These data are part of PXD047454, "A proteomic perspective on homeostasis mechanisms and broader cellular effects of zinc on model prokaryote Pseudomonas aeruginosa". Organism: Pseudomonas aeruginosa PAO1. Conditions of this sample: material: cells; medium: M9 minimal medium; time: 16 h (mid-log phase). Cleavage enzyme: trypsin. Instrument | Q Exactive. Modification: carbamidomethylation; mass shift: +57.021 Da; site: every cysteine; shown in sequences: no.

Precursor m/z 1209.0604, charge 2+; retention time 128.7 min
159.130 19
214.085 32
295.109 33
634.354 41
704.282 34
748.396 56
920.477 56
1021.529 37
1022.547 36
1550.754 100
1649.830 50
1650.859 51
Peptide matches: {"FM(+15.99)SDDGVVTDELATTAGGPQYVK": 0.90}
Mass error: -1.7 ppm
Explained intensity: 75%
Backbone bonds with an ion: 7 of 22
Source protein: Amino acid binding protein (PA4913, Q9HUQ0)
Protein's organism: Pseudomonas aeruginosa
Marked peaks:
634.354  y5
748.396  y7
920.477  y9
1021.529  y10
1550.754  y15
1649.830  y16
295.109  b2
704.282  b7-64